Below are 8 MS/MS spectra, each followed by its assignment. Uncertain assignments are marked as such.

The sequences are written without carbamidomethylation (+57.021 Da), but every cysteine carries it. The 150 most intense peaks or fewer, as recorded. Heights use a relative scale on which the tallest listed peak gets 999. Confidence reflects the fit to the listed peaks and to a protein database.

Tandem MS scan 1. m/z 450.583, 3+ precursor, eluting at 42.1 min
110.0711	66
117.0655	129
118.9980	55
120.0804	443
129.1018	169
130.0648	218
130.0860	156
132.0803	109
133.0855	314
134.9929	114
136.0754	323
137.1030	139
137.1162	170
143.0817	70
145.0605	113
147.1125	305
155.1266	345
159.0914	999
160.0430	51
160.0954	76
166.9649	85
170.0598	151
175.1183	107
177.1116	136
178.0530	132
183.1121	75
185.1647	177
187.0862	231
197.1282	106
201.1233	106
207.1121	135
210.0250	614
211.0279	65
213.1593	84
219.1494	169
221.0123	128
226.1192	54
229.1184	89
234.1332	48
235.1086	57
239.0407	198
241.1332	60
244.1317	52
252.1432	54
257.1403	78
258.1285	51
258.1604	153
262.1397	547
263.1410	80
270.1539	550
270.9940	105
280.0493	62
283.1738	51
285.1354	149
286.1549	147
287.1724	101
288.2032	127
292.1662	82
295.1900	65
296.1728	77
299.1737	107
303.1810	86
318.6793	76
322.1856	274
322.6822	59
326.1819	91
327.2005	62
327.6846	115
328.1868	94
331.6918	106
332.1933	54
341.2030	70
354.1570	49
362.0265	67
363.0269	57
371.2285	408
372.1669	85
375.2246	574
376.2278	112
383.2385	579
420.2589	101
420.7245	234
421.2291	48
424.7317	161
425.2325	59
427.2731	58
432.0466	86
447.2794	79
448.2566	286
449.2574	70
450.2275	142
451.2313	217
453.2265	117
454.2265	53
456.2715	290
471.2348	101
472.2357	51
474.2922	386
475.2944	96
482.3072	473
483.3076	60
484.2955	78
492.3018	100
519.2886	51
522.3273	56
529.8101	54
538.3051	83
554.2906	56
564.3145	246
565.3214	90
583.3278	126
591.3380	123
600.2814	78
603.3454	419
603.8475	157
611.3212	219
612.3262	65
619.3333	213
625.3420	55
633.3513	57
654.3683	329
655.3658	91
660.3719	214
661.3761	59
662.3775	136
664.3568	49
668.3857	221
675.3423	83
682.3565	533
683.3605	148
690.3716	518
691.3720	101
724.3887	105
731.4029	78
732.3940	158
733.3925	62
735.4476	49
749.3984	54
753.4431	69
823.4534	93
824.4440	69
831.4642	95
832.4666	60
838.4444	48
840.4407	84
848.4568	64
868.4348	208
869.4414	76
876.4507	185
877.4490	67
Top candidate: no reliable match

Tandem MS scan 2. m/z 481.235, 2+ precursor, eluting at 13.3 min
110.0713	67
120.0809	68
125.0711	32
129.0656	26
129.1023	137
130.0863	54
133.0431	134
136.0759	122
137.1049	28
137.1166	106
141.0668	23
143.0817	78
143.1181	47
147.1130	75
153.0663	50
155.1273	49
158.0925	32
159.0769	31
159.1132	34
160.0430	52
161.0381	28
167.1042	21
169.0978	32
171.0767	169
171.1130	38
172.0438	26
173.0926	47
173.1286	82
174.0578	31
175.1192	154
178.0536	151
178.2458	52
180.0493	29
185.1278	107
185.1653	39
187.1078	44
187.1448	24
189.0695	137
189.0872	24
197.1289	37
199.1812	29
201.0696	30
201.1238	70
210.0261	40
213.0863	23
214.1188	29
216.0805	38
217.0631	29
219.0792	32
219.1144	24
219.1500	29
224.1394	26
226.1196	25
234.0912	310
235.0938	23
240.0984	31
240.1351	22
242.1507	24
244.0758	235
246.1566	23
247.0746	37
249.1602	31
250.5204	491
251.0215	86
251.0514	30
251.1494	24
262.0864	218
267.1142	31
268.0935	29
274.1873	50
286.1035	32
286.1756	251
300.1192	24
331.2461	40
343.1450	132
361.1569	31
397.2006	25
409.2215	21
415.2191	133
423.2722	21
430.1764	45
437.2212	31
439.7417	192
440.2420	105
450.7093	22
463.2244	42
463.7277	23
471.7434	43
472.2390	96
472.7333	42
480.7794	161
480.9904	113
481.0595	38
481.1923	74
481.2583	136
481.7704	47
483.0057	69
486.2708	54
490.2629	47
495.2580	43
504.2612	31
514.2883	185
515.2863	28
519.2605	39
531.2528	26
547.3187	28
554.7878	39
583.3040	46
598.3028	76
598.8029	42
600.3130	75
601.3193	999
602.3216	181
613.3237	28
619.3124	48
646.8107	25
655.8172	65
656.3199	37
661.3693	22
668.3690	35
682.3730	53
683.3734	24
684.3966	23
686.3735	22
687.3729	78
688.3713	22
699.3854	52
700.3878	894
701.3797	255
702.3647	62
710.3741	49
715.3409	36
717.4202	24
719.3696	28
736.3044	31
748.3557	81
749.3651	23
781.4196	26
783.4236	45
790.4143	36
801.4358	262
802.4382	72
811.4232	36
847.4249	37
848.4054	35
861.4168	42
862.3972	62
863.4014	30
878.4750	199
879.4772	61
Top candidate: CTVSVETR(+10), 0.99
Modifications: a heavy SILAC label on R8 | Monoisotopic mass: 960.4574 Da
Assignments: 133.0431 (a1), 159.1132 (int VS-CO), 169.0978 (int VS-H2O), 173.1286 (int TV-CO), 185.1278 (y1), 187.1078 (int VS), 201.1238 (int TV), 234.0912 (a2), 235.0938 (a2 isotope), 244.0758 (b2-H2O), 262.0864 (b2), 286.1756 (y2), 343.1450 (b3-H2O), 361.1569 (b3), 415.2191 (y3), 430.1764 (b4-H2O), 514.2883 (y4), 583.3040 (y5-H2O), 601.3193 (y5), 602.3216 (y5 isotope), 682.3730 (y6-H2O), 683.3734 (y6-H2O isotope), 700.3878 (y6), 783.4236 (y7-H2O), 801.4358 (y7), 802.4382 (y7 isotope)

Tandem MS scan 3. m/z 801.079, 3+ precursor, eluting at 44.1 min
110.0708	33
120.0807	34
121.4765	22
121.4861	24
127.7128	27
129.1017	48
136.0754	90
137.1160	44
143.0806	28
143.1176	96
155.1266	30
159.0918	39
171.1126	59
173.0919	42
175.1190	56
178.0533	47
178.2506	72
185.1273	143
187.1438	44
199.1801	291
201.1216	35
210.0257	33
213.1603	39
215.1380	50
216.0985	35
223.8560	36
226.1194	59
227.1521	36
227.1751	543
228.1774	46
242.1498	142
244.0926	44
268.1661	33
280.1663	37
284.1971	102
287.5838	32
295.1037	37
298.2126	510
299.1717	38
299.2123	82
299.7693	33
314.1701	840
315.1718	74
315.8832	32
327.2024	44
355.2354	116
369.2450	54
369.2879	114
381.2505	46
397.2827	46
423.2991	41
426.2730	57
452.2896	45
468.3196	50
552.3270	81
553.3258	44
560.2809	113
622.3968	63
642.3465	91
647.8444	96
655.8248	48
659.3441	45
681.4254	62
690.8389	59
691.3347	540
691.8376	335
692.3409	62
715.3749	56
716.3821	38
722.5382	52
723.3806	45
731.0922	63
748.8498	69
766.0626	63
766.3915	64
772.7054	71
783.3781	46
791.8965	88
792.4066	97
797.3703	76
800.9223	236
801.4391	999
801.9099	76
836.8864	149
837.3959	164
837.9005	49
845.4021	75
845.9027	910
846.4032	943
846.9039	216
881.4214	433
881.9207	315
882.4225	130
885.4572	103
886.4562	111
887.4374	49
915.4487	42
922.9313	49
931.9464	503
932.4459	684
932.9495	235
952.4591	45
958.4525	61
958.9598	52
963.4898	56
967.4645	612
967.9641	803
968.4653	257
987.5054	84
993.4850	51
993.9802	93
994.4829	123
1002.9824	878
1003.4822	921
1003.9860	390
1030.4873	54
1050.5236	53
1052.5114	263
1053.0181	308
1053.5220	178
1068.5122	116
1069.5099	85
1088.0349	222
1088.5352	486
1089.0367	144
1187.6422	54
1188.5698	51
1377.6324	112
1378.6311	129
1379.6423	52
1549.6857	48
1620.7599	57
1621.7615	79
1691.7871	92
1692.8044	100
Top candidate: LLAVAATAPPDAPNR(+10)EEVFDER(+10), 0.99
Modifications: a heavy SILAC label on R15 and a heavy SILAC label on R22 | Monoisotopic mass: 2400.2188 Da
Assignments: 120.0807 (imm(F)), 143.0806 (int AA), 143.1176 (int AV-CO), 171.1126 (int AV), 173.0919 (int AT), 185.1273 (y1), 199.1801 (a2), 227.1751 (b2), 228.1774 (b2 isotope), 242.1498 (int AVA), 284.1971 (int LAV), 298.2126 (b3), 314.1701 (y2), 315.1718 (y2 isotope), 355.2354 (int LAVA), 369.2879 (a4), 397.2827 (b4), 468.3196 (b5), 622.3968 (b7-H2O), 655.8248 (y10^2), 691.3347 (y11^2), 691.8376 (y11^2 isotope), 692.3409 (y11^2 2nd isotope), 748.8498 (y12^2), 797.3703 (y13^2), 845.9027 (y14^2), 846.4032 (y14^2 isotope), 846.9039 (y14^2 2nd isotope), 881.4214 (y15^2), 881.9207 (y15^2 isotope), 882.4225 (y15^2 2nd isotope), 922.9313 (y16-H2O^2), 931.9464 (y16^2), 932.4459 (y16^2 isotope), 932.9495 (y16^2 2nd isotope), 958.4525 (y17-H2O^2), 958.9598 (y17-H2O^2 isotope), 967.4645 (y17^2), 967.9641 (y17^2 isotope), 968.4653 (y17^2 2nd isotope), 993.9802 (y18-H2O^2), 994.4829 (y18-H2O^2 isotope), 1002.9824 (y18^2), 1003.4822 (y18^2 isotope), 1003.9860 (y18^2 2nd isotope), 1052.5114 (y19^2), 1053.0181 (y19^2 isotope), 1053.5220 (y19^2 2nd isotope), 1088.0349 (y20^2), 1088.5352 (y20^2 isotope), 1089.0367 (y20^2 2nd isotope)

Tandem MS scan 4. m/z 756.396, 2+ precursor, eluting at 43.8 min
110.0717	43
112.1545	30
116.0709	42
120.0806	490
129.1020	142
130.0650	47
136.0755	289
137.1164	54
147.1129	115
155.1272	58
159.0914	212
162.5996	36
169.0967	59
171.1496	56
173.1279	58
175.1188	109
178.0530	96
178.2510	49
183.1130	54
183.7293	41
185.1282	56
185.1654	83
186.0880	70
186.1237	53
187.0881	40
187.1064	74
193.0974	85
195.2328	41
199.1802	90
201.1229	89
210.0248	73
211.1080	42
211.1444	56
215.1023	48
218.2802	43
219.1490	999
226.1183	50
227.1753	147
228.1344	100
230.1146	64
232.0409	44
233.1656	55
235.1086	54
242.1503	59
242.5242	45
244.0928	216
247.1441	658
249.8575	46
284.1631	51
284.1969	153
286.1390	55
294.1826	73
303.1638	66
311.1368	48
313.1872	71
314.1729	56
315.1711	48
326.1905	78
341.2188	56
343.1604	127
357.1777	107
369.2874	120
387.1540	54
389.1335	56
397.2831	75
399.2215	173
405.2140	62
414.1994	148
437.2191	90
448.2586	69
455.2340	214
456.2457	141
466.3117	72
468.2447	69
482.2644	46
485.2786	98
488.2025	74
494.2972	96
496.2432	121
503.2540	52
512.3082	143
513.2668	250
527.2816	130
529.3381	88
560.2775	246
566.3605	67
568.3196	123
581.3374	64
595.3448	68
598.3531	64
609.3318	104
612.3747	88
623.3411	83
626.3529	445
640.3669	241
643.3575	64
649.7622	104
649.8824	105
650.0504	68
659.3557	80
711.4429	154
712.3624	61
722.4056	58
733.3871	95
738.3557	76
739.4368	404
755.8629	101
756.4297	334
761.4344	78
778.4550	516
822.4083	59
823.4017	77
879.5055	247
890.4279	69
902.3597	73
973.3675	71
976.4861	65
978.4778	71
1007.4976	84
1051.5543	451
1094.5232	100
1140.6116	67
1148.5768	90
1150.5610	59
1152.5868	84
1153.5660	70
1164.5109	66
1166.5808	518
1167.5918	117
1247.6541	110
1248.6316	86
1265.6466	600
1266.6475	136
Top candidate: FVVDGDTPLIENGK(+8), 0.99
Modifications: a heavy SILAC label on K14 | Monoisotopic mass: 1510.7759 Da
Assignments: 120.0806 (imm(F)), 137.1164 (y1-H2O), 155.1272 (y1), 219.1490 (a2), 247.1441 (b2), 314.1729 (int VVD), 326.1905 (y3), 357.1777 (int IEN), 387.1540 (int VDGD), 389.1335 (int DGDT), 414.1994 (int IENG), 437.2191 (y4-H2O), 455.2340 (y4), 568.3196 (y5), 761.4344 (y7-NH3), 778.4550 (y7), 879.5055 (y8), 1051.5543 (y10), 1148.5768 (y11-H2O), 1166.5808 (y11), 1167.5918 (y11 isotope), 1248.6316 (y12-NH3), 1265.6466 (y12), 1266.6475 (y12 isotope)

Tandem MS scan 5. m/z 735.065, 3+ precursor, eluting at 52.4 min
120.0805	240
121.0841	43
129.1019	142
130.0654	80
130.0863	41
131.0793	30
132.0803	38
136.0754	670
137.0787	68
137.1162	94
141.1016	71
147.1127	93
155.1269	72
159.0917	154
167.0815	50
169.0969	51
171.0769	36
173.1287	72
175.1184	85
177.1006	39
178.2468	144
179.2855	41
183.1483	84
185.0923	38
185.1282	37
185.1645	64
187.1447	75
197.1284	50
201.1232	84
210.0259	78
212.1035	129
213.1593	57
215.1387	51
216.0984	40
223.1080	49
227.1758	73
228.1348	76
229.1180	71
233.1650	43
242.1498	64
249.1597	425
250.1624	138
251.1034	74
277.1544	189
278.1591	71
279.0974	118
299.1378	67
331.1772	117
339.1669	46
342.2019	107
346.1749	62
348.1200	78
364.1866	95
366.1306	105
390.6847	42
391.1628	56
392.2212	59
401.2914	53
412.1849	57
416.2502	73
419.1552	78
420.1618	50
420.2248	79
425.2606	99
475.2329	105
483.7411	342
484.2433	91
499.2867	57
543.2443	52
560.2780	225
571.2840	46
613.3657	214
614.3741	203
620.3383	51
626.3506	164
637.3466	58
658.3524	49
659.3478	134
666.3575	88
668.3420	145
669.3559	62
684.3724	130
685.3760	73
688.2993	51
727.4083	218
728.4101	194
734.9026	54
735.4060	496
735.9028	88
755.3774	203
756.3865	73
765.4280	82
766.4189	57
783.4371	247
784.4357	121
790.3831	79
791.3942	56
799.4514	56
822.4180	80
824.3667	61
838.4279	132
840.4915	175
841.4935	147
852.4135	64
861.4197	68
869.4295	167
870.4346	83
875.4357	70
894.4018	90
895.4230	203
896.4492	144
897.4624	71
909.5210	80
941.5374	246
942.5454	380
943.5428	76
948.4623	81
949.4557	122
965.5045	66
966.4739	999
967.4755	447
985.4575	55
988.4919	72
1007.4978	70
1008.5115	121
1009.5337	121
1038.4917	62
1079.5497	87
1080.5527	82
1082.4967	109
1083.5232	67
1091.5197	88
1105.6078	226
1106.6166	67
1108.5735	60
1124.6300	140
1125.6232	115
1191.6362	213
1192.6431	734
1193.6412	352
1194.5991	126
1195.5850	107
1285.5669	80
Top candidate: LVGQGASAVLLDLPNSGGEAQAK(+8), 0.99
Modifications: a heavy SILAC label on K23 | Monoisotopic mass: 2202.1736 Da
Assignments: 137.1162 (y1-H2O), 155.1269 (y1), 185.1645 (a2), 213.1593 (b2), 216.0984 (int GAS), 299.1378 (int PNS), 342.2019 (int LLD), 425.2606 (y4), 475.2329 (y10-NH3^2), 483.7411 (y10^2), 484.2433 (y10^2 isotope), 666.3575 (b8-H2O), 668.3420 (y7), 684.3724 (b8), 685.3760 (b8 isotope), 755.3774 (y8), 756.3865 (y8 isotope), 765.4280 (b9-H2O), 766.4189 (b9-NH3), 783.4371 (b9), 784.4357 (b9 isotope), 869.4295 (y9), 870.4346 (y9 isotope), 948.4623 (y10-H2O), 949.4557 (y10-NH3), 966.4739 (y10), 967.4755 (y10 isotope), 1079.5497 (y11), 1080.5527 (y11 isotope), 1124.6300 (b12)

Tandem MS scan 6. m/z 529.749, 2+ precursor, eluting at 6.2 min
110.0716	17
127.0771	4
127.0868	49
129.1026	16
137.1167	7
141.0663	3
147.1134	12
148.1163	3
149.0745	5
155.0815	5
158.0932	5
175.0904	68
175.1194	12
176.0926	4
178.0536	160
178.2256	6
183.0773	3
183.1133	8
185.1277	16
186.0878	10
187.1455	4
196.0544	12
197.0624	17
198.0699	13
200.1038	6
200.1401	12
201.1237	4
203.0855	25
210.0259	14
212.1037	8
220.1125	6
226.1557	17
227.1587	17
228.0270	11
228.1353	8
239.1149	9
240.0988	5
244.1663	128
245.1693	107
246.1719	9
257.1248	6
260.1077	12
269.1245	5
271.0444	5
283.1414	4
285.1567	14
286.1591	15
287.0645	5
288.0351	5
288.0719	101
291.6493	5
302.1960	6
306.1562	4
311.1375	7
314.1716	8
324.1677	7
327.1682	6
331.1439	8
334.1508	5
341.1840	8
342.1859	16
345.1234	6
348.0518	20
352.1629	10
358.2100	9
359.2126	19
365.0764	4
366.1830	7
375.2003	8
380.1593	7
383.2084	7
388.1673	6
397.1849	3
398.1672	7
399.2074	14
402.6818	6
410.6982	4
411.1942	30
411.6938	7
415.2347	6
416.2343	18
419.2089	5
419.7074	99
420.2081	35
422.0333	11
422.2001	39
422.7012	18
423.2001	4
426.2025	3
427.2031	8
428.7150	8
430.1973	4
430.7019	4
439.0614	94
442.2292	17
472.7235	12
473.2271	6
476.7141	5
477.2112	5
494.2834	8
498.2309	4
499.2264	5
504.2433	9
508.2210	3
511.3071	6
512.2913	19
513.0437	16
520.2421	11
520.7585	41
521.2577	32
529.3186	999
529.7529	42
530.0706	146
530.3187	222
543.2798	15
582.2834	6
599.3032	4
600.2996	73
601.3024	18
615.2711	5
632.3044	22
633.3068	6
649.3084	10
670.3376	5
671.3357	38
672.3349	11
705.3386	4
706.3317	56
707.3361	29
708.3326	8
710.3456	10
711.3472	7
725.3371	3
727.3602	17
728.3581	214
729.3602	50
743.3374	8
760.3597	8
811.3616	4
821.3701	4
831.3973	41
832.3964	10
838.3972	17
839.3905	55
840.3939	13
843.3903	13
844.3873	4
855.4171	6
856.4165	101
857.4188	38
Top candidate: AMQGAGTQER(+10), 0.99
Modifications: a heavy SILAC label on R10 | Monoisotopic mass: 1057.4850 Da
Assignments: 175.0904 (a2), 176.0926 (a2 isotope), 185.1277 (y1), 186.0878 (int GAG), 203.0855 (b2), 257.1248 (int QGA), 291.6493 (y5-H2O^2), 314.1716 (y2), 327.1682 (y6-H2O^2), 331.1439 (b3), 388.1673 (b4), 419.7074 (y8-H2O^2), 420.2081 (y8-H2O^2 isotope), 428.7150 (y8^2), 442.2292 (y3), 529.7529 (precursor^2), 543.2798 (y4), 582.2834 (y5-H2O), 600.2996 (y5), 601.3024 (y5 isotope), 671.3357 (y6), 672.3349 (y6 isotope), 710.3456 (y7-H2O), 711.3472 (y7-H2O isotope), 728.3581 (y7), 729.3602 (y7 isotope), 839.3905 (y8-NH3), 840.3939 (y8-NH3 isotope), 856.4165 (y8), 857.4188 (y8 isotope)

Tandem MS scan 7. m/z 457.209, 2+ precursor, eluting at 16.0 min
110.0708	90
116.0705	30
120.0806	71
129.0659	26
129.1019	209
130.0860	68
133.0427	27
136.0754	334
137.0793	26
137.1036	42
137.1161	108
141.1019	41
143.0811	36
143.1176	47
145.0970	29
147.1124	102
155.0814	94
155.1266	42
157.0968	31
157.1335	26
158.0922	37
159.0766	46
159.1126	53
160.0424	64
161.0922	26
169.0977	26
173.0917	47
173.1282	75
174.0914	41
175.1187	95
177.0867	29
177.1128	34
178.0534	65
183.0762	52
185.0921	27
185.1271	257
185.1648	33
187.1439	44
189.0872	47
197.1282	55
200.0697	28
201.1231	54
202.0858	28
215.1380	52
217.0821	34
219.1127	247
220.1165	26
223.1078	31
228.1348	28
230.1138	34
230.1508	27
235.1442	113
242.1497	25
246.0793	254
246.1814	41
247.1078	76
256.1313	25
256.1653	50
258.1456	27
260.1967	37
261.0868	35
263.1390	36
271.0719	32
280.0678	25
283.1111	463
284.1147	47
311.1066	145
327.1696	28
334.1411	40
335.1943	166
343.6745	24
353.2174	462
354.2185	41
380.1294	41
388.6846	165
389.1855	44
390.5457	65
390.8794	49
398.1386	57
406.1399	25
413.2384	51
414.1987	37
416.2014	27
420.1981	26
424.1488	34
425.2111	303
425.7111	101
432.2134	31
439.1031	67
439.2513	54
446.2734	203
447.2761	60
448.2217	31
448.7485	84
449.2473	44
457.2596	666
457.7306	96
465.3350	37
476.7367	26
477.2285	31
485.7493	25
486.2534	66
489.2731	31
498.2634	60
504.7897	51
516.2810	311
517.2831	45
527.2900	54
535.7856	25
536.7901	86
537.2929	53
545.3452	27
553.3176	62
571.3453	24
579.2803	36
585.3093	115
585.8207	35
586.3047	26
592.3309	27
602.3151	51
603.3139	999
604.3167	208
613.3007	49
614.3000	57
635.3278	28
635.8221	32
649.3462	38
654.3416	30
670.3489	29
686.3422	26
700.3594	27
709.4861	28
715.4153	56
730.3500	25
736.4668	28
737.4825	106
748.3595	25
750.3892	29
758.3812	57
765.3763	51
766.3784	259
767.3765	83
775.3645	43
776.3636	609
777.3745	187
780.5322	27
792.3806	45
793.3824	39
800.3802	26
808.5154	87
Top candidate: M(ox)YSYPAR(+10), 0.99
Modifications: oxidation on M1 and a heavy SILAC label on R7 | Monoisotopic mass: 912.4039 Da
Assignments: 136.0754 (imm(Y)), 137.0793 (imm(Y) isotope), 185.1271 (y1), 247.1078 (b2-CH4SO), 256.1653 (y2), 283.1111 (a2), 284.1147 (a2 isotope), 311.1066 (b2), 334.1411 (b3-CH4SO), 353.2174 (y3), 354.2185 (y3 isotope), 380.1294 (b3-H2O), 398.1386 (b3), 425.2111 (precursor-CH4SO^2), 425.7111 (precursor-CH4SO^2 isotope), 516.2810 (y4), 517.2831 (y4 isotope), 603.3139 (y5), 604.3167 (y5 isotope), 748.3595 (y6-H2O), 766.3784 (y6), 767.3765 (y6 isotope)

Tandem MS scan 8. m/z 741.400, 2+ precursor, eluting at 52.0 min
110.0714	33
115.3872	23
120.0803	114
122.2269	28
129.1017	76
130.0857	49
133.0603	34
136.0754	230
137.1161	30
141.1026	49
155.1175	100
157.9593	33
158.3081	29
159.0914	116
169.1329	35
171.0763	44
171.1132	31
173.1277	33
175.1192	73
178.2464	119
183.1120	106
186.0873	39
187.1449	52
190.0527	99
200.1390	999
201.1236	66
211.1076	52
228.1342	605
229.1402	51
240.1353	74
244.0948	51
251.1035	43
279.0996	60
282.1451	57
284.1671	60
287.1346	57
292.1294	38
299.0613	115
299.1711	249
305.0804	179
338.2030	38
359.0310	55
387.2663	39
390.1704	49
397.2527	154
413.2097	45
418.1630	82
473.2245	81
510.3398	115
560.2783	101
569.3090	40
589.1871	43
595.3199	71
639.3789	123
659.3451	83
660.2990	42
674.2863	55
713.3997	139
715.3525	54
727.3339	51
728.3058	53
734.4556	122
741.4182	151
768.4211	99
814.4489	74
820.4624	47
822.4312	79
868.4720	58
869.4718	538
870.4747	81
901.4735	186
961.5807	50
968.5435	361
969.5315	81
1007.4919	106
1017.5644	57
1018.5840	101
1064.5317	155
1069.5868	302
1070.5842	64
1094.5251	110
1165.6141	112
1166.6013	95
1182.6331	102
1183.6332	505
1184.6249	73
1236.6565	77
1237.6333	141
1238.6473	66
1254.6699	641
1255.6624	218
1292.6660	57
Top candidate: NLANTVTEEILEK(+8), 0.99
Modifications: a heavy SILAC label on K13 | Monoisotopic mass: 1480.7864 Da
Assignments: 137.1161 (y1-H2O), 173.1277 (int TV-CO), 183.1120 (int TV-H2O), 186.0873 (int AN), 200.1390 (a2), 201.1236 (int TV), 211.1076 (b2-NH3), 228.1342 (b2), 229.1402 (b2 isotope), 282.1451 (b3-NH3), 284.1671 (y2), 287.1346 (int ANT), 299.1711 (b3), 397.2527 (y3), 413.2097 (b4), 473.2245 (int TEEI), 510.3398 (y4), 595.3199 (b6-H2O), 639.3789 (y5), 768.4211 (y6), 869.4718 (y7), 870.4747 (y7 isotope), 968.5435 (y8), 1069.5868 (y9), 1070.5842 (y9 isotope), 1165.6141 (y10-H2O), 1166.6013 (y10-NH3), 1183.6332 (y10), 1236.6565 (y11-H2O), 1237.6333 (y11-NH3), 1238.6473 (y11-NH3 isotope), 1254.6699 (y11), 1255.6624 (y11 isotope)

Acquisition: The material is from Homo sapiens. The study asks how the stress granule nucleator G3BP1 partitions mRNAs and proteins under arsenite-induced oxidative stress in prostate cancer PC-3 cells. For proteomics, APEX proximity labelling compared heavy SILAC cells expressing APEX-G3BP1 with light SILAC cells expressing empty APEX vector, with or without arsenite. Biotinylated proteins were pulled down with streptavidin and the light and heavy samples were mixed per run. Experimental condition: strain: PC-3; material: cells; extract: streptavidin pull-down of APEX-biotinylated proteins; silac mix: light empty-vector APEX control and heavy APEX-G3BP1. Digestion of the proteins employed trypsin. Instrument: Orbitrap Fusion Lumos (fragmentation by HCD).